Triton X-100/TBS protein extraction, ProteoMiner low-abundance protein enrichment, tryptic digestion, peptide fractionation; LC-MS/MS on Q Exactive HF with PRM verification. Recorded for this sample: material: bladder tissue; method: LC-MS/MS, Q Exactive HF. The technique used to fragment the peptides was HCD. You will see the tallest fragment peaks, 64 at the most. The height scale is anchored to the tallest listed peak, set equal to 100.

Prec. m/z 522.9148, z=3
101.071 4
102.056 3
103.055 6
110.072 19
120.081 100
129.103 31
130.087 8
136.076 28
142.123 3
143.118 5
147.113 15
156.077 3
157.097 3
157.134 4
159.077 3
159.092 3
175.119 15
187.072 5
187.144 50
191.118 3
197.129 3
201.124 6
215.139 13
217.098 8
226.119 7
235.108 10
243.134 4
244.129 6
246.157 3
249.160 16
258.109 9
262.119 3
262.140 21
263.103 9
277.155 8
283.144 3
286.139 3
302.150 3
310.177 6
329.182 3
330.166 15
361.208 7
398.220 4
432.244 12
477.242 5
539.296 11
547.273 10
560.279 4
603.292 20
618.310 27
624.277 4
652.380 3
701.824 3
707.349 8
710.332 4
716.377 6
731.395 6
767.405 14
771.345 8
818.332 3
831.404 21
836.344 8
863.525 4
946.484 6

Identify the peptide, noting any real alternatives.
#1 FDDDKNTLADAVDK, 0.99

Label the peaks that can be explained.
immonium F (120.08); y1-H2O (129.10); y1-NH3 (130.09); y1 (147.11); a2 (235.11); y2-H2O (244.13); internal ADA (258.11); y2 (262.14); b2 (263.10); internal DAV (286.14); internal NTL (329.18); y3 (361.21); y4 (432.24); y5 (547.27); y6 (618.31); y13-NH3^2 (701.82); y13^2 (710.33); y7 (731.40); b7-H2O (818.33); b7 (836.34); y9 (946.48)

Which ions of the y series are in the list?
y1, y2, y3, y4, y5, y6, y7, y9 and y13.

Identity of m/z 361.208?
The ion observed at m/z 361.208 is y3. It represents the last 3 residues (VDK), charge 1+.

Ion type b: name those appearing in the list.
b2 and b7.

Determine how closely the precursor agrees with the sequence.
Calculation gives m/z 522.9143, hence an error of +1.0 ppm.